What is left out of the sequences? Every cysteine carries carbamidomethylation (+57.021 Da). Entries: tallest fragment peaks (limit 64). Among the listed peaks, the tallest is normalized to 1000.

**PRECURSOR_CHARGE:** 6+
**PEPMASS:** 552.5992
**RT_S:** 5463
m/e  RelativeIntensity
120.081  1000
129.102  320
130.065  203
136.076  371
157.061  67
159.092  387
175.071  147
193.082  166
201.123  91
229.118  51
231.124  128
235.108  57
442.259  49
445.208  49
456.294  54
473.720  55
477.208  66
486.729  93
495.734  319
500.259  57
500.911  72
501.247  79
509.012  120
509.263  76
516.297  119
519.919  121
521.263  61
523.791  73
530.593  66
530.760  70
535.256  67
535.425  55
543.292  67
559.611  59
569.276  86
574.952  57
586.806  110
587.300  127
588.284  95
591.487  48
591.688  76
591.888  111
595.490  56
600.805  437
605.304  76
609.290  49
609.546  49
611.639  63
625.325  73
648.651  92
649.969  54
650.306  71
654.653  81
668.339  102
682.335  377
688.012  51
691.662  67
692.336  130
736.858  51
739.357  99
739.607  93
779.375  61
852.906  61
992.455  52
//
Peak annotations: 193.082 is y2+, 477.208 is y4+, 605.304 is y5+, 692.336 is y6+, 992.455 is y8+, 649.969 is y16+++, 445.208 is b8++, 495.734 is b9++, 600.805 is b11++, 682.335 is b12++, 500.911 is b13+++, 779.375 is b14++, 519.919 is b14+++, 852.906 is b15++, 611.639 is b16+++, 654.653 is b17+++, 587.300 is y5-H2O+, 588.284 is y5-NH3+, 486.729 is b9-H2O++, 535.256 is b10-H2O++, 175.071 is a2+, 201.123 is EV-CO internal, 229.118 is EV internal, 235.108 is FS internal, 500.259 is SKHF internal, 120.081 is imm. F, 136.076 is imm. Y, 159.092 is imm. W, 501.247 is b13+++ iso1, 650.306 is y16+++ iso1
First choice: DSN[+0.9840]SRRATTPLYHGFKEVEENWSKHFSS
Chance of being right: 0.90
Mods: deamidation on N3
Cleavages seen: 14 of 27
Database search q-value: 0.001
Measured neutral mass: 3309.552 Da

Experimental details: The proteins had been digested by Asp-N. Tandem mass spectra were obtained on Orbitrap Exploris 480 by means of HCD fragmentation.